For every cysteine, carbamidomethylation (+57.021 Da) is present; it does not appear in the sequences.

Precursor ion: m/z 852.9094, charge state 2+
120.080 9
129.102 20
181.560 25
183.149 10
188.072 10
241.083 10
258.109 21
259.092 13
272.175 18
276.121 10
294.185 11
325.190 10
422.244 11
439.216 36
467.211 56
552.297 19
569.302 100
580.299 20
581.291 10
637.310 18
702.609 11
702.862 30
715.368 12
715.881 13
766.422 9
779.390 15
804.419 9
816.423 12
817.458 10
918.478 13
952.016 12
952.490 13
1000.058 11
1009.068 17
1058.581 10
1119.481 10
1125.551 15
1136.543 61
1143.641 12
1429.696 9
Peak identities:
ion	m/z
y2	276.121
y5	569.302
y10	1125.551
b4	467.211
b5	580.299
b6	637.310
b10	1136.543
b13	1429.696
b13²⁺	715.368
b14²⁺	779.390
y2-H2O	258.109
y2-NH3	259.092
a4	439.216
a5	552.297
int. PPV	294.185
int. PVQ	325.190
int. PPVQ	422.244
F immonium	120.080
Possible identities:
  (-17.03)-QAFHLGKCPNPPVQE: 90%
Modifications: cyclisation to pyroglutamate on the N-terminus | Chemical formula: C76H113N21O22S | Calculated mass: 1703.8090 Da | Intensity explained: 60% | Cleavages seen: 6 of 14 | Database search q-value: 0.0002

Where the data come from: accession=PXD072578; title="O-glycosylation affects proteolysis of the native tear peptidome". Organism of origin: Homo sapiens. Endogenous (native) tear fluid peptides were profiled to characterise circulating O-glycopeptides and how O-glycan proximity affects proteolytic cleavage. Tear fluid from two individual donors and one pooled sample was analysed label-free without enzymatic digestion. Sample details: material: tear fluid; extract: endogenous peptides (10 kDa filtrate). The peptides were not produced by a protease digestion step. Instrument used: Orbitrap Eclipse. Fragmentation used: HCD.